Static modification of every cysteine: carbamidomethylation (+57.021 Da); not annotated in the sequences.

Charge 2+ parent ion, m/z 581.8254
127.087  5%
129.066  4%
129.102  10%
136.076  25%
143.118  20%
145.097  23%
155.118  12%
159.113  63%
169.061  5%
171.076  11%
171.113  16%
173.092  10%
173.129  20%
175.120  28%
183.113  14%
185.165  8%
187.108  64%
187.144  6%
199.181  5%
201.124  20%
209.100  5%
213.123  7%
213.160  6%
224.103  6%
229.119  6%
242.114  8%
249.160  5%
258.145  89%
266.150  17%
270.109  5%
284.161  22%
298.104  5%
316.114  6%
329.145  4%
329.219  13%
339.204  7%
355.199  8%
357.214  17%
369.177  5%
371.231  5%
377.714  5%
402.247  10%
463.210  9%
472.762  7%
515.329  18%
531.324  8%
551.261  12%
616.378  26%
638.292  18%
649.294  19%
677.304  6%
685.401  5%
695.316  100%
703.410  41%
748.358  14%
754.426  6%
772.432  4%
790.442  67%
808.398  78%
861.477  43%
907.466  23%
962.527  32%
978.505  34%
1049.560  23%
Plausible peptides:
#1 LSATSSTLNLR (about even)
#2 LSTASSTLNLR (about even)
The order of two neighbouring residues is in doubt.
Fragment assignments, assuming the first: 175.120 -> y1 +R, 402.247 -> y3 +NL, 515.329 -> y4 +L, 616.378 -> y5 +T, 703.410 -> y6 +S, 790.442 -> y7 +S, 962.527 -> y9 +AT, 1049.560 -> y10 +S, 201.124 -> b2 +LS, 685.401 -> y6-H2O, 772.432 -> y7-H2O, 472.762 -> y9-H2O^2+, 183.113 -> b2-H2O, 355.199 -> b4-H2O, 173.129 -> a2

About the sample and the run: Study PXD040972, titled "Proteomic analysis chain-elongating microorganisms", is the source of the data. Sample conditions: organism: Clostridium kluyveri-dominated enrichment culture; material: cell pellet; medium: mineral medium. The protease used was trypsin. How were the spectra acquired? On Q Exactive, using HCD.